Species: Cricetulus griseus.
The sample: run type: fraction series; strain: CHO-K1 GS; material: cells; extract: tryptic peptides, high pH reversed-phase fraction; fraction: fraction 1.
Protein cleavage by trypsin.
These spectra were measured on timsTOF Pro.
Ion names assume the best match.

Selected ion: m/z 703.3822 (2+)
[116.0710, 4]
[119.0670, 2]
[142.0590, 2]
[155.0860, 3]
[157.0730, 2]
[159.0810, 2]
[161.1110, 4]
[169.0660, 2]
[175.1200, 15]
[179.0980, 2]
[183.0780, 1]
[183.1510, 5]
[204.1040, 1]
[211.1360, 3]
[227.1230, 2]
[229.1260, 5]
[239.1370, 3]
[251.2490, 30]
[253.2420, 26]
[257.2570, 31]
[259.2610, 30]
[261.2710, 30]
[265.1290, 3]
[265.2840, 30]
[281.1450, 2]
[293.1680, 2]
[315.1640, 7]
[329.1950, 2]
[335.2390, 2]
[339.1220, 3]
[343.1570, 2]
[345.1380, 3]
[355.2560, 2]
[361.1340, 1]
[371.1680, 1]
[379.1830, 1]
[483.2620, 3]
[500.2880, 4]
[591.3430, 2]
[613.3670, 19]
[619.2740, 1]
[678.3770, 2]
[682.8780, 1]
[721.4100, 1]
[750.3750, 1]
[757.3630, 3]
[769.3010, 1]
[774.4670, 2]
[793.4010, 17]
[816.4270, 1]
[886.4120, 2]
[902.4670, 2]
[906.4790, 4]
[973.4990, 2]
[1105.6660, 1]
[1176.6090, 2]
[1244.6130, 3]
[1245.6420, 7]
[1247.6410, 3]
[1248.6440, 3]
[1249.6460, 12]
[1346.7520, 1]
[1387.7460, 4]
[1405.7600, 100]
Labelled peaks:
175.1200 y1 +R
500.2880 y4 +PLD
613.3670 y5 +I
902.4670 y8 +SSD
973.4990 y9 +A
591.3430 b3 +[TMTpro]-QAS
678.3770 b4 +S
793.4010 b5 +D
906.4790 b6 +I
483.2620 y4-NH3
1405.7600 p
Proposed sequence: [TMTpro]-QASSDIPLDR - 0.90
Mods: a TMTpro tag on the N-terminus
Elemental formula: C53[13C]7H101N15[15N]2O21
Calculated mass: 1404.7533 Da
Mass error: -2.5 ppm
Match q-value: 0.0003
Precursor neutral mass: 1404.750 Da